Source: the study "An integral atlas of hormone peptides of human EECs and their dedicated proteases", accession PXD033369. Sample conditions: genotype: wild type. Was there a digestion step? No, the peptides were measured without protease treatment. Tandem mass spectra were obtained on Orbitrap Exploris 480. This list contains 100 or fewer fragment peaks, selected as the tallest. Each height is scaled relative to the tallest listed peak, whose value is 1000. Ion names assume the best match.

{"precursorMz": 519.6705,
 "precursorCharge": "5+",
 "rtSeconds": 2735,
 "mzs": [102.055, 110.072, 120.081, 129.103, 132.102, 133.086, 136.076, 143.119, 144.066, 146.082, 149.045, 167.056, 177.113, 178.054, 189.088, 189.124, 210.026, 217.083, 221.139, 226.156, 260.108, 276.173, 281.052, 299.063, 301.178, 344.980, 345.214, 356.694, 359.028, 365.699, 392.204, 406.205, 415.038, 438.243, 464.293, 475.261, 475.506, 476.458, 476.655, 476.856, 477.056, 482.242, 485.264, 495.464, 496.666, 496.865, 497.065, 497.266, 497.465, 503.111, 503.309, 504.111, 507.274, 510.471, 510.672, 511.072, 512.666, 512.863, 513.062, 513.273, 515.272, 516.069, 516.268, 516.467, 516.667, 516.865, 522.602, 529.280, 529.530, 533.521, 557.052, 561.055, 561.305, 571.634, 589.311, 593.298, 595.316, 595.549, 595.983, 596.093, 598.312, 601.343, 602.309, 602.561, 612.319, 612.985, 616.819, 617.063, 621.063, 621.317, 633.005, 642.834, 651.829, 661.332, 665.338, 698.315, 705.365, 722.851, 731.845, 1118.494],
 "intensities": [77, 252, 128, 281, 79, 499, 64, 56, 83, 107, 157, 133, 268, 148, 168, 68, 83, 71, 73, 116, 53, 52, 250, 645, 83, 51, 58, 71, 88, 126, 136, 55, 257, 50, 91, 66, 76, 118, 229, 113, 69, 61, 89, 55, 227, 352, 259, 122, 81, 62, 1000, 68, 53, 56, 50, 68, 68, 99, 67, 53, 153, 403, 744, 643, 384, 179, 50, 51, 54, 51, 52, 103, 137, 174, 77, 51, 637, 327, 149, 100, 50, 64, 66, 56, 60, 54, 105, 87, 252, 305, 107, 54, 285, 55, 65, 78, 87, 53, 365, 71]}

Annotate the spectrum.
y1 +L = 132.102 | y2 +G = 189.124 | y4 +FK = 464.293 | y5 +H = 601.343 | y5(2+) = 301.178 | y6(2+) +E = 365.699 | y9(2+) +LGE = 515.272 | y14(3+) = 571.634 | y15(3+) +A = 595.316 | y16(3+) +I = 633.005 | y20(5+) = 476.458 | y21(5+) +T = 496.666 | b2 +DT = 217.083 | b4 +HK = 482.242 | b6 +SE = 698.315 | b7(2+) +I = 406.205 | b13(3+) = 522.602 | b17(3+) = 665.338 | y6-H2O(2+) = 356.694 | a2 = 189.088 | precursor-H2O(5+) = 516.069 | precursor-NH3(5+) = 516.268 | imm E = 102.055 | imm H = 110.072 | imm F = 120.081 | y20(5+)+i = 476.655 | y20(5+)+2i = 476.856 | y20(5+)+3i = 477.056 | y21(5+)+i = 496.865 | y21(5+)+2i = 497.065 | y21(5+)+3i = 497.266 | precursor-NH3(5+)+i = 516.467 | precursor-NH3(5+)+2i = 516.667 | precursor-NH3(5+)+3i = 516.865

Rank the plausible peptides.
DTHKSEIAHRFKDLGEEHFKGL [high, 99%]